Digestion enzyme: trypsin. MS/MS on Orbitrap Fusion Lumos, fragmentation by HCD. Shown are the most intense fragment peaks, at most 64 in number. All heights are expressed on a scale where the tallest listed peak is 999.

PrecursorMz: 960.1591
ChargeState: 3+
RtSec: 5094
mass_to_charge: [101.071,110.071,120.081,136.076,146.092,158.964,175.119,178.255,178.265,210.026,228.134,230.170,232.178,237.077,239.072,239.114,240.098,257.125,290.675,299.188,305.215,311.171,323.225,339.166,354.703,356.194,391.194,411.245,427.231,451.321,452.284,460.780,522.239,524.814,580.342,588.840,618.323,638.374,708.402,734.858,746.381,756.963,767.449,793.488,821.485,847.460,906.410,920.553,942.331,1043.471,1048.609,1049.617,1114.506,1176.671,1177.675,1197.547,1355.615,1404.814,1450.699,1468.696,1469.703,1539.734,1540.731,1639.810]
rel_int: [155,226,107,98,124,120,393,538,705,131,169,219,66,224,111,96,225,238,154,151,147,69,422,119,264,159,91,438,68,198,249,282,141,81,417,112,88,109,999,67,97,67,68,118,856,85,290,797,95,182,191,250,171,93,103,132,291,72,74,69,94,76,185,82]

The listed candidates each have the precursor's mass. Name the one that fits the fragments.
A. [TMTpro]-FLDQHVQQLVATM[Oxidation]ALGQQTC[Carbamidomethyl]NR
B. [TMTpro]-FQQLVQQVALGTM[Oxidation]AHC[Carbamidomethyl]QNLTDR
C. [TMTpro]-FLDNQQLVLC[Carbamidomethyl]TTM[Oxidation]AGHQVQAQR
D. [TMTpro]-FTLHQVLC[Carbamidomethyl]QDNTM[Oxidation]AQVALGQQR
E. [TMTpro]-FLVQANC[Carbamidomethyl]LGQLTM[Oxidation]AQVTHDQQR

Answer: B ([TMTpro]-FQQLVQQVALGTM[Oxidation]AHC[Carbamidomethyl]QNLTDR).

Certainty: 99%
Ion assignments: {"imm Q": 101.07, "imm H": 110.07, "imm F": 120.08, "y1": 175.12, "internal VQ": 228.13, "internal QQ": 257.13, "tag ion": 305.22, "internal VQQ": 356.19, "y3": 391.19, "internal QQVA": 427.23, "b1": 452.28, "y8 2+": 522.24, "b2": 580.34, "y5": 618.32, "b3": 708.40, "y6": 746.38, "a4": 793.49, "b4": 821.49, "y7": 906.41, "b5": 920.55, "y8": 1043.47, "b6": 1048.61, "b6 iso1": 1049.62, "y9": 1114.51, "b7": 1176.67, "b7 iso1": 1177.68, "y10-CH4SO": 1197.55, "y12-CH4SO": 1355.62, "y13-CH4SO": 1468.70, "y13-CH4SO iso1": 1469.70, "y14-CH4SO": 1539.73}